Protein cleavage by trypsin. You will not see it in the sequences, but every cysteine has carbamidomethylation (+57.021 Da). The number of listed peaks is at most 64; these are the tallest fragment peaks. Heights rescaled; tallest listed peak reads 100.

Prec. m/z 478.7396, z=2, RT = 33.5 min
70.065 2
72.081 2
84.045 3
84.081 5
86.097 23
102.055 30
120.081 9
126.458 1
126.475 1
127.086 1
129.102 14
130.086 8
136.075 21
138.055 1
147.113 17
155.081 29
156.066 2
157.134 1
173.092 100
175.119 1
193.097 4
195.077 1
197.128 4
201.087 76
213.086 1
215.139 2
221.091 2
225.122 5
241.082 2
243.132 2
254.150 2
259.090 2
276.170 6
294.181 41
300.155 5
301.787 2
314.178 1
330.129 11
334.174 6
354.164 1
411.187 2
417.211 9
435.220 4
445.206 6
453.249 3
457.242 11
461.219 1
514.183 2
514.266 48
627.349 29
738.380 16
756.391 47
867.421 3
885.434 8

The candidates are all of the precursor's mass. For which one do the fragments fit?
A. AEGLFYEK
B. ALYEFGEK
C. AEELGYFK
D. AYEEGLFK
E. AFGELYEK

Option C.

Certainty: 0.99
Explained peaks: a2 (173.092), b2 (201.087), y4 (514.266), y6 (756.391), y2 (294.181), E immonium (102.055), y5 (627.349), L/I immonium (86.097), Y immonium (136.075), y1 (147.113), y6-H2O (738.380), y1-H2O (129.102), b3 (330.129), y3 (457.242), F immonium (120.081), y7 (885.434), y1-NH3 (130.086), internal LGY (334.174), y2-H2O (276.170), internal ELG (300.155), K-NH3 immonium (84.081), internal EL-H2O (225.122), internal GY-CO (193.097), E-H2O immonium (84.045), y7-H2O (867.421), internal EE-H2O (241.082), internal EL-CO (215.139), internal EL (243.132), internal GY (221.091), internal EE (259.090), y5^2 (314.178)